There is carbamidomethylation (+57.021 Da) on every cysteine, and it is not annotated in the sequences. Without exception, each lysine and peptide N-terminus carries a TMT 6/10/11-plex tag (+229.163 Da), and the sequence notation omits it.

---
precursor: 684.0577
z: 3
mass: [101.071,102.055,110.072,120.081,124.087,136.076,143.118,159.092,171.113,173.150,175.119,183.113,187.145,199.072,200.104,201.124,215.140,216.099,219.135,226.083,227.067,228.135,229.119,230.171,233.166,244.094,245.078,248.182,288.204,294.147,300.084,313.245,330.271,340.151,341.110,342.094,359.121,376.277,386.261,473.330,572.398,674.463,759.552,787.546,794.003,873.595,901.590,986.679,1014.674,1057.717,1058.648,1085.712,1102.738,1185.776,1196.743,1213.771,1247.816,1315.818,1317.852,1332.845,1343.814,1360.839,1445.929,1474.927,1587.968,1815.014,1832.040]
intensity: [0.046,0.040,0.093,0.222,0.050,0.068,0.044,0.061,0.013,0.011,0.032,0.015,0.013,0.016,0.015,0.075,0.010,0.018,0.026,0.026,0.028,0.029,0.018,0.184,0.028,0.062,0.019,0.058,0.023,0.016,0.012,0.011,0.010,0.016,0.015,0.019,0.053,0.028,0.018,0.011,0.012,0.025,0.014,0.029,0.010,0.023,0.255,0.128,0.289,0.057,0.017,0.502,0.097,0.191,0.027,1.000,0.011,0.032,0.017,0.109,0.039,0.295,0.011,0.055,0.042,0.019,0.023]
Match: SKLNLAQFLNEDLS
Assignment confidence: very high
Mods: only the fixed ones
Calculated mass: 2049.1512 Da
Bond coverage: 9 of 13
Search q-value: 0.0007
Source protein: Condensin complex subunit 3 (NCAPG, Q9BPX3)
Taxon: Homo sapiens
Peaks accounted for:
y2 219.135
b2 674.463
b3 787.546
b4 901.590
b5 1014.674
b6 1085.712
b7 1213.771
b8 1360.839
b10 1587.968
b12 1832.040
y2-H2O 201.124
b7-NH3 1196.743
b8-NH3 1343.814
b12-NH3 1815.014
a3 759.552
a4 873.595
a5 986.679
a6 1057.717
a7 1185.776
a8 1332.845
int AQ 200.104
int NE-CO 216.099
int NE-H2O 226.083
int ED-H2O 227.067
int LN 228.135
int DL 229.119
int NE 244.094
int ED 245.078
int NED-H2O 341.110
int NED 359.121
imm Q 101.071
imm E 102.055
imm F 120.081
cleaved tag 230.171

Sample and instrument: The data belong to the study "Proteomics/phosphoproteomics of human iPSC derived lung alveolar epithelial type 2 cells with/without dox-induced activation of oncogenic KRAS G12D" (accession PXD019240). Species: Homo sapiens. Sample details: strain: iPSC line with NKX2-1 GFP and SFTPC tdTomato reporters; material: iPSC-derived alveolar epithelial type 2 cells; genotype: doxycycline-inducible KRAS G12D in AAVS1; extract: whole proteome; tmt mix: doxycycline vs vehicle. The enzyme used for digestion was trypsin. MS instrument: Q Exactive HF-X. Multiply charged fragments may be listed at their singly charged m/z, since the data were charge-deconvoluted.